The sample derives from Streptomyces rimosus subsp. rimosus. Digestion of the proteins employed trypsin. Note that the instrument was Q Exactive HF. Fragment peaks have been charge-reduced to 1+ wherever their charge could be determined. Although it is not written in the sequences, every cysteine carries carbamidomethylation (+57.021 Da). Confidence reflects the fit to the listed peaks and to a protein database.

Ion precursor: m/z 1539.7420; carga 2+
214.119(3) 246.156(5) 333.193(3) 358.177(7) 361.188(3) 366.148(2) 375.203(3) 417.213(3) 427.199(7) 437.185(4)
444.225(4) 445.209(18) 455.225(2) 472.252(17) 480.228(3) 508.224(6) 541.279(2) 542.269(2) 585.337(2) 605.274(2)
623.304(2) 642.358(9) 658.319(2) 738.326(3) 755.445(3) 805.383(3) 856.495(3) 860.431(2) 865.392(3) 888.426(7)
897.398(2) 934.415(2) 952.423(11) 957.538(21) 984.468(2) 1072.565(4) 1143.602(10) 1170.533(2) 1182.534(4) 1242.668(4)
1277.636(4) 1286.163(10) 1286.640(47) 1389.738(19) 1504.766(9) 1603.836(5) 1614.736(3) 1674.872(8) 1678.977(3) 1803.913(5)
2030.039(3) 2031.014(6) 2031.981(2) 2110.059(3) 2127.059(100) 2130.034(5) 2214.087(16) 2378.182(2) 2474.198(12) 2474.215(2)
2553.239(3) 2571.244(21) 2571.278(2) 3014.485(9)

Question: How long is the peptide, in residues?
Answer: 29 residues.

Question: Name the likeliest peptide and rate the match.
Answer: AAAFM(+15.99)PPYSPPEEAVDFVADTTLGLPEAR
Confidence: secure
Other possibilities: none

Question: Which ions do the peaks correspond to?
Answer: 2127.059 (y20), 957.538 (y9), 1389.738 (y13), 445.209 (PPYS internal), 472.252 (y4), 2214.087 (y21), 952.423 (b9), 1143.602 (y11), 642.358 (y6), 1504.766 (y14), 1674.872 (y16), 888.426 (b9-64), 358.177 (y3-17), 508.224 (b5), 246.156 (y2), 1603.836 (y15), 1803.913 (y17), 1072.565 (y10), 1242.668 (y12), 437.185 (AAFM(+15.99) internal), 444.225 (b5-64), 856.495 (y8), 361.188 (b4), 2553.239 (y24-18), 755.445 (y7), 333.193 (a4), 865.392 (b8), 480.228 (a5), 214.119 (b3), 375.203 (y3), 623.304 (PPEEAV internal), 541.279 (b6-64), 2571.278 (y24), 605.274 (b6), 934.415 (b9-18), 366.148 (AFM(+15.99) internal), 585.337 (y5), 455.225 (y4-17), 2474.215 (y23)

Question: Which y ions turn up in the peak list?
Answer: y2, y3, y4, y5, y6, y7, y8, y9, y10, y11, y12, y13, y14, y15, y16, y17, y20, y21, y23 and y24.

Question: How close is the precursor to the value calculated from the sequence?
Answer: Expected m/z 1539.7419; deviation +0.1 ppm.